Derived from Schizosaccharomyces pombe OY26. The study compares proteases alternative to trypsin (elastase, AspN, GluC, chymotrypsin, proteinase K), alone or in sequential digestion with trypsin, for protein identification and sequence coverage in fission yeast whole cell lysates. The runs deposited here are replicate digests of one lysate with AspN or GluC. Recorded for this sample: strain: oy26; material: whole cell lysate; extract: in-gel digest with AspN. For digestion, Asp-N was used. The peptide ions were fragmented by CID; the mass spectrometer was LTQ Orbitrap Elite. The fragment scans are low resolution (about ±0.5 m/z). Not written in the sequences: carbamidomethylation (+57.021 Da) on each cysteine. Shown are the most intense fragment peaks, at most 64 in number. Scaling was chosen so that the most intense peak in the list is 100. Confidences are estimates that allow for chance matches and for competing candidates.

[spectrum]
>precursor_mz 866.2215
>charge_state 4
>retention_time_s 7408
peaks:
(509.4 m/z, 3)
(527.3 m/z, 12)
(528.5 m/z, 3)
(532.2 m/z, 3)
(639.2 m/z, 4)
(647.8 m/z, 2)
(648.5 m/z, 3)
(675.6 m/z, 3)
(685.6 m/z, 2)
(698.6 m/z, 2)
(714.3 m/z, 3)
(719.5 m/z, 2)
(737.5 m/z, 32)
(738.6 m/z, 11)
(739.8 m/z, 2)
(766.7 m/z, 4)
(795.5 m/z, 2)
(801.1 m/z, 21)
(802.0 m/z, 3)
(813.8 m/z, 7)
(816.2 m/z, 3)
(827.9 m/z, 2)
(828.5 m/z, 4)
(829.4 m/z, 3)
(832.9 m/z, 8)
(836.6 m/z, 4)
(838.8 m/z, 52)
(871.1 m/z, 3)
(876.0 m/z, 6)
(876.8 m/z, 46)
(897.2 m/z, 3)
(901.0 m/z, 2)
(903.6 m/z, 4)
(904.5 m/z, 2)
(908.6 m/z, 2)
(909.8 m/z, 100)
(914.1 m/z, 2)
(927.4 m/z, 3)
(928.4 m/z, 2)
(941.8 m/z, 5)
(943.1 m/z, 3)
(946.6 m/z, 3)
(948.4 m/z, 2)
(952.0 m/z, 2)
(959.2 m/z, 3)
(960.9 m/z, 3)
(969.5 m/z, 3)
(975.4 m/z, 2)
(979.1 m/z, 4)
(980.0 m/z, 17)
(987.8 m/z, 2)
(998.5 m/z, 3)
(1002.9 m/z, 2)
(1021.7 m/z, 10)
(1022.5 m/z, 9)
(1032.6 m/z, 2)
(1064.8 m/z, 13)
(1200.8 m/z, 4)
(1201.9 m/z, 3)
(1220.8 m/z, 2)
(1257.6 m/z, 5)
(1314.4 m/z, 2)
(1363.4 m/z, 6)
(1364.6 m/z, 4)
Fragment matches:
527.3  y_6
737.5  y_8 +PI
836.6  y_9 +V
1021.7  b_19++
801.1  b_22+++ +PFN
838.8  b_23+++ +L
1363.4  b_25++ +LV
509.4  y_6-H2O
719.5  y_8-H2O
832.9  b_23-H2O+++ or b_23-NH3+++
528.5  y_6 iso1
738.6  y_8 iso1
Top hit: DRVGLIHSLATMPTHPESVPFNLLVPIPGTPVG [90%]
Calculated monoisotopic mass: 3460.8541 Da
Precursor mass error: +0.8 ppm
Share of listed intensity explained: 34%
Organism: Schizosaccharomyces pombe
Precursor neutral mass: 3460.857 Da
Order not fixed by the main ion series: D1-V19, P20-N22, P26-I27, P28-G33